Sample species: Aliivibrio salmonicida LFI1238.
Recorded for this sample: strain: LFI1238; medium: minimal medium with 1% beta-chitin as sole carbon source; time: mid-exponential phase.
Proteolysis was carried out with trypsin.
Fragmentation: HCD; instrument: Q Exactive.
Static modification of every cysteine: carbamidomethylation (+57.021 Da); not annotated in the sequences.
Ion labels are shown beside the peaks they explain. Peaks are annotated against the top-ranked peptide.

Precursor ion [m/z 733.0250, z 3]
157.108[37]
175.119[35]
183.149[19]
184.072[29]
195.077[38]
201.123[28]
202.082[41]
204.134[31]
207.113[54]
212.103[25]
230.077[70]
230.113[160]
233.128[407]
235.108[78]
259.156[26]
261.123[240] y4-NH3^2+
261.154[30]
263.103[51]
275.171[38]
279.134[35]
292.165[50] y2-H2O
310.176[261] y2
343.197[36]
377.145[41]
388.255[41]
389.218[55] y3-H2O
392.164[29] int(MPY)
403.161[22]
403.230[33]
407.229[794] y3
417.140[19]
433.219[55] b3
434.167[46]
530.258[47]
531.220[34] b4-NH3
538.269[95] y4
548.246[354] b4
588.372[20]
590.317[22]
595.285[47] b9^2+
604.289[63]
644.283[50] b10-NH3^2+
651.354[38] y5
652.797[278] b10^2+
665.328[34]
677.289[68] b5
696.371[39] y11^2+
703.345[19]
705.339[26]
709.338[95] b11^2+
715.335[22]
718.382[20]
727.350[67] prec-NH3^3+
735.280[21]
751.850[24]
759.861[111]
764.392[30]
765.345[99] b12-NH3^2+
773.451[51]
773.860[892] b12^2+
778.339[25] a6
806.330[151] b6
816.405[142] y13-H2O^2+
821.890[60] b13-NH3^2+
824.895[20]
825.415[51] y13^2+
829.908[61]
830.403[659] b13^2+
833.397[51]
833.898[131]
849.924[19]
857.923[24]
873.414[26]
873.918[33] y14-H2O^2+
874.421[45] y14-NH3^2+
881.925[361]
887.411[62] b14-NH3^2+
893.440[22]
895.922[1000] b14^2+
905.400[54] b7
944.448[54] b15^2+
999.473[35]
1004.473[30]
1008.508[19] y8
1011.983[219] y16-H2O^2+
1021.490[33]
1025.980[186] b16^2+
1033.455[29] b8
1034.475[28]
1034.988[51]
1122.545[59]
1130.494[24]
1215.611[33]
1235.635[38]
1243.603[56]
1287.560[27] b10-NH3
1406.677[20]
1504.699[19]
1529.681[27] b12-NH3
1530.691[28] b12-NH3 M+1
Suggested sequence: RFEDEEVQRDIEIMPYK (99%)
Elemental formula: C96H149N25O32S; Mass error: +0.5 ppm; Intensity explained: 68%; Precursor neutral mass: 2196.053 Da; Stretches of unproven order: R1-E3
Looks chimeric with: TQLTQEVFDAANK/2 at m/z 732.87, with b2 (230.11), y2 (261.15), b3 (343.20), y4 (403.23), y6 (665.33), y7 (764.39), y8 (893.44), y9 (1021.49), y10 (1122.55)